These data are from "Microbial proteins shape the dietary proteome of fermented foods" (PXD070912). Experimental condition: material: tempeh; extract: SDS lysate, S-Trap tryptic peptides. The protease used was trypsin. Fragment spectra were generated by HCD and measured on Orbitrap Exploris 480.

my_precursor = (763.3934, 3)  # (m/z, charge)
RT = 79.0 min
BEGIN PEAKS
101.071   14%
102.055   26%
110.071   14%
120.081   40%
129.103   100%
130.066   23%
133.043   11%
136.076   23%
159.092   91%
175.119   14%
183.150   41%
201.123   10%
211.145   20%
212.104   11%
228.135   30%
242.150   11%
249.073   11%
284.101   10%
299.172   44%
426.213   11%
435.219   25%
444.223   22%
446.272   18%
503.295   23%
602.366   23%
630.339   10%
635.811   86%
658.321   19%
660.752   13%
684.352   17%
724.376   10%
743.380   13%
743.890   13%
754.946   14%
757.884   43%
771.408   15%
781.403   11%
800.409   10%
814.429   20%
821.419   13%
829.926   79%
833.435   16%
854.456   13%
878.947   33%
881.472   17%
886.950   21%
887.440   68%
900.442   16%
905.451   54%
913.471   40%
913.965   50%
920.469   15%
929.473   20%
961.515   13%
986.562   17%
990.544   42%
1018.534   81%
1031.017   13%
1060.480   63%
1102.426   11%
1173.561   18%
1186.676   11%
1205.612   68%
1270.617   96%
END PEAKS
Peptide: VRNPYSTSIPIC[Carbamidomethyl]EINYSFK
Match probability: 0.90
Modified residues: carbamidomethylation on C12 | Explained intensity: 43% | Cleavages seen: 8 of 18 | Measured neutral mass: 2287.158 Da | Termini: one end was not made by the enzyme
Ions assigned:
BEGIN PEAKS
101.071   14% <?>
102.055   26% <imm E>
110.071   14% <?>
120.081   40% <b(2)-NH3²⁺>
129.103   100% <y(1)-H2O>
130.066   23% <?>
133.043   11% <imm C(cam)>
136.076   23% <imm Y>
159.092   91% <?>
175.119   14% <?>
183.150   41% <?>
201.123   10% <?>
211.145   20% <?>
212.104   11% <?>
228.135   30% <?>
242.150   11% <?>
249.073   11% <?>
284.101   10% <?>
299.172   44% <?>
426.213   11% <?>
435.219   25% <?>
444.223   22% <b(8)-H2O²⁺>
446.272   18% <?>
503.295   23% <?>
602.366   23% <?>
630.339   10% <b(5)>
635.811   86% <y(10)²⁺>
658.321   19% <y(5)>
660.752   13% <?>
684.352   17% <?>
724.376   10% <?>
743.380   13% <?>
743.890   13% <?>
754.946   14% <?>
757.884   43% <?>
771.408   15% <y(6)>
781.403   11% <?>
800.409   10% <b(7)-H2O>
814.429   20% <?>
821.419   13% <?>
829.926   79% <?>
833.435   16% <?>
854.456   13% <?>
878.947   33% <?>
881.472   17% <?>
886.950   21% <?>
887.440   68% <b(8)-H2O>
900.442   16% <y(7)>
905.451   54% <b(8)>
913.471   40% <?>
913.965   50% <?>
920.469   15% <?>
929.473   20% <?>
961.515   13% <?>
986.562   17% <?>
990.544   42% <a(9)>
1018.534   81% <b(9)>
1031.017   13% <?>
1060.480   63% <y(8)>
1102.426   11% <?>
1173.561   18% <y(9)>
1186.676   11% <?>
1205.612   68% <?>
1270.617   96% <y(10)>
END PEAKS